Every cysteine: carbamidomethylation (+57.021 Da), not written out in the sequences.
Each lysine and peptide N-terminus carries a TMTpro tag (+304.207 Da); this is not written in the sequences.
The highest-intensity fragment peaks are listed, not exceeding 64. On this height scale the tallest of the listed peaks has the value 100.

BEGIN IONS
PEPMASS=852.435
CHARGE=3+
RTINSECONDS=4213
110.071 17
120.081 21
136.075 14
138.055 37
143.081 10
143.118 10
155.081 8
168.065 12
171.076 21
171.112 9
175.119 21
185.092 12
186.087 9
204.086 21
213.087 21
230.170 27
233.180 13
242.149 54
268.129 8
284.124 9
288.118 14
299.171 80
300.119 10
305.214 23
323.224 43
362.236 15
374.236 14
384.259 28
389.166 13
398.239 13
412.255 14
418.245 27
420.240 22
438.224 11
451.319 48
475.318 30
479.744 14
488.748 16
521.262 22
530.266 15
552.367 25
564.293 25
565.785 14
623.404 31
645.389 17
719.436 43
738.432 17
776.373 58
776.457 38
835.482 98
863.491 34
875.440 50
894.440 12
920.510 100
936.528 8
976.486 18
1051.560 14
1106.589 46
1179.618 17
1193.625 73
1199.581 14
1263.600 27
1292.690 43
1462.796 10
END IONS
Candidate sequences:
#1 DGSPDVTTADIGAN[Deamidated]TPDATK | firm
Modified residues: deamidation on N14
Chemical formula: C95[13C]14H177N23[15N]4O42
Backbone bonds with an ion: 14 of 19
Measured neutral mass: 2554.283 Da
Stretches of unproven order: G2-S3, P4-D5, T8-D10, G12-A13
Ion assignments: 835.482 -> y5, 776.373 -> b5, 242.149 -> int(IGA), 875.440 -> b6, 451.319 -> y1, 1292.690 -> y10, 623.404 -> y3, 1263.600 -> b10, 418.245 -> y5^2+, 552.367 -> y2, 564.293 -> b3, 305.214 -> intact tag, 420.240 -> b1, 976.486 -> b7, 738.432 -> y4, 1179.618 -> y9, 1051.560 -> y7, 288.118 -> int(TAD), 389.166 -> int(TTAD), 300.119 -> int(SPD), 284.124 -> int(PDA), 936.528 -> y6

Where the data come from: Taxonomy: Homo sapiens. The enzyme used for digestion was trypsin. Tandem mass spectra were obtained on Orbitrap Exploris 480 by means of HCD fragmentation.